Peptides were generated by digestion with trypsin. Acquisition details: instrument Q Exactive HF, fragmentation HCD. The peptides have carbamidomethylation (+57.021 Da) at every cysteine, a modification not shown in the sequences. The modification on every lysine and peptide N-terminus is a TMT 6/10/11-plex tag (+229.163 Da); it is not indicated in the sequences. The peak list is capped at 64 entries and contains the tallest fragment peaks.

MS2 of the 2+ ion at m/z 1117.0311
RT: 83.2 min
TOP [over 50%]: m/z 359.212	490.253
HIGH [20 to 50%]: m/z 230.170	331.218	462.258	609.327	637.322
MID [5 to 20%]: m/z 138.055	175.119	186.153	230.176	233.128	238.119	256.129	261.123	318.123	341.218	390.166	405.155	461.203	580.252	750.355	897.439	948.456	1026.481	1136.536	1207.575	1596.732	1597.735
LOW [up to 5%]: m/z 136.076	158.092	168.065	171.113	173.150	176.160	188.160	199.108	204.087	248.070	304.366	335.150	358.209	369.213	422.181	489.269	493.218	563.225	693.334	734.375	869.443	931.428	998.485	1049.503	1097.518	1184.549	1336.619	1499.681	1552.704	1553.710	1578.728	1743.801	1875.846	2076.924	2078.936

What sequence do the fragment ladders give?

The precursor ion (m/z 1117.0311, charge 2+) has a neutral mass of 2232.048 Da.

We read the y series from the C-terminus, starting from water plus a proton (19.018):
y1 175.119: +156.101 = R
y2 335.150: +160.031 = C(+57.02)
y3 422.181: +87.031 = S
y4 493.218: +71.037 = A
y5 580.252: +87.034 = S
y6 693.334: +113.082 = L/I
y7 750.355: +57.021 = G
y9 948.456: +198.101 = a gap that fits P + T (order open)
y10 1049.503: +101.047 = T
y11 1136.536: +87.033 = S
y12 1207.575: +71.039 = A
y13 1336.619: +129.044 = E
y14 1499.681: +163.062 = Y
y15 1596.732: +97.051 = P
y16 1743.801: +147.069 = F
Subtracting the last y ion from MH+: 489.25 = a gap that fits E + M, after taking off the terminal +229.16 (order open)

With a proton (1.007) as the starting point, the b ladder from the N-terminus reads:
b1 359.212: +358.205 = E with the terminal +229.16
b2 490.253: +131.041 = M
b3 637.322: +147.069 = F
b4 734.375: +97.053 = P
b5 897.439: +163.064 = Y
b6 1026.481: +129.042 = E
b7 1097.518: +71.037 = A
b8 1184.549: +87.031 = S

That gives EMFPYEAST<198.101>GLSASCR; these steps do not settle the rest. Any L could be I.

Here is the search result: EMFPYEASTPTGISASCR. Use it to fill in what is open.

198.101 = PT (calculated 198.100)
Whole peptide: calculated 2232.039 Da, measured 2232.048.

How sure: confident
Peak assignments:
y(1) 175.12
y(2) 335.15
y(3) 422.18
y(4) 493.22
y(5) 580.25
y(6) 693.33
y(7) 750.36
y(9) 948.46
y(10) 1049.50
y(11) 1136.54
y(12) 1207.58
y(13) 1336.62
y(14) 1499.68
y(15) 1596.73
y(16) 1743.80
b(1) 359.21
b(2) 490.25
b(3) 637.32
b(4) 734.38
b(5) 897.44
b(6) 1026.48
b(7) 1097.52
b(8) 1184.55
y(1)-NH3 158.09
y(2)-NH3 318.12
y(3)-NH3 405.16
y(5)-NH3 563.23
y(9)-NH3 931.43
y(15)-H2O 1578.73
a(1) 331.22
a(2) 462.26
a(3) 609.33
a(5) 869.44
a(6) 998.49
int(GI) 171.11
int(TP) 199.11
int(PY-CO) 233.13
int(PTG-H2O) 238.12
int(SC) 248.07
int(PTG) 256.13
int(PY) 261.12
int(PTGI) 369.21
int(PYE) 390.17
int(PYEA) 461.20
Imm-Y 136.08
cleaved tag 230.17
y(15) 13C 1597.74